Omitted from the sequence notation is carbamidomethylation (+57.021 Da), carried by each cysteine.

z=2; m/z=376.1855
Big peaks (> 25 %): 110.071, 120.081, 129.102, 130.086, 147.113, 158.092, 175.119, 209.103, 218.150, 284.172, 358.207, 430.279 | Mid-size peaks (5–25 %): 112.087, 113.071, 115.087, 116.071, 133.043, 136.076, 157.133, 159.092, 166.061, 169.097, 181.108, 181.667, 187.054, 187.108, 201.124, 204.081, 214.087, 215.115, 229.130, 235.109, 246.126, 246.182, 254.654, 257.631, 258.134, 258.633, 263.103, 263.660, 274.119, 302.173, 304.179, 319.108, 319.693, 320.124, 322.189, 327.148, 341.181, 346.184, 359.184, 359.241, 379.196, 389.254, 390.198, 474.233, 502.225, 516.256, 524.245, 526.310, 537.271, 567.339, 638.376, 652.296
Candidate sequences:
1. VDFGDAK (secure, 99%)
Elemental formula: C33H50N8O12
Calculated mass: 750.3548 Da
Precursor error: +2.2 ppm
Share of listed intensity explained: 26%
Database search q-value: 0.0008
From protein: Putative toxin Rv3098A/RVBD_3098A (Rv3098A, V5QRX7)
Organism: Mycobacterium tuberculosis
Neutral mass: 750.356 Da
Order not fixed by the main ion series: G4-D5
Ion assignments:
- 147.113: y1
- 218.150: y2
- 390.198: y4
- 537.271: y5
- 652.296: y6
- 129.102: y1-H2O
- 130.086: y1-NH3
- 201.124: y2-NH3
- 187.108: a2
- 320.124: int DFG
- 120.081: immonium F

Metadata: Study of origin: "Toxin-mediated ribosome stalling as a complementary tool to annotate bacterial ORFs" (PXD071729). Species sampled: Mycobacterium tuberculosis H37Rv. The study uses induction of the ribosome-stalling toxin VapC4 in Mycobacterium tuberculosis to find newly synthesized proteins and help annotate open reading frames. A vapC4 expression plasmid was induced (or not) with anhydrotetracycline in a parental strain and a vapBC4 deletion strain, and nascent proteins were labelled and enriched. Proteins were digested with trypsin. Measured on Orbitrap Eclipse.